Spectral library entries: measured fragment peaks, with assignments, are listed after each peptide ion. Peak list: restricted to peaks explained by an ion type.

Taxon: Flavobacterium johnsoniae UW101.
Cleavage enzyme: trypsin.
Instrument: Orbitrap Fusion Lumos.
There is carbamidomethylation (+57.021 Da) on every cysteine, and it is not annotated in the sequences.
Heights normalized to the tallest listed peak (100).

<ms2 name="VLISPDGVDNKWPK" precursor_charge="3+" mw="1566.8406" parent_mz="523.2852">
<mzs>185.164 578.292 244.165 213.159 621.809 943.498 1155.582 147.112 430.242 678.351 672.384 1058.522 529.767 226.153 787.408</mzs>
<intensities>100 90 56 55 47 31 25 20 17 16 16 15 14 14 13</intensities>
<annotation>"a2" "y10^2" "y2" "b2" "y11^2" "y8" "y10" "y1" "y3" "y12^2" "y5" "y9" "y9^2" "y2-H2O" "y6"</annotation>
</ms2>
P(correct): 0.99

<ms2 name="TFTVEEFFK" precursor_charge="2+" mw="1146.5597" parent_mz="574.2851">
<mzs>221.128 899.447 120.080 798.401 699.333 249.123 294.181 129.102 147.112 259.091</mzs>
<intensities>100 48 22 20 20 16 10 9 9 6</intensities>
<annotation>"a2" "y7" "Imm-F" "y6" "y5" "b2" "y2" "y1-H2O" "y1" "EE internal"</annotation>
</ms2>
P(correct): 0.99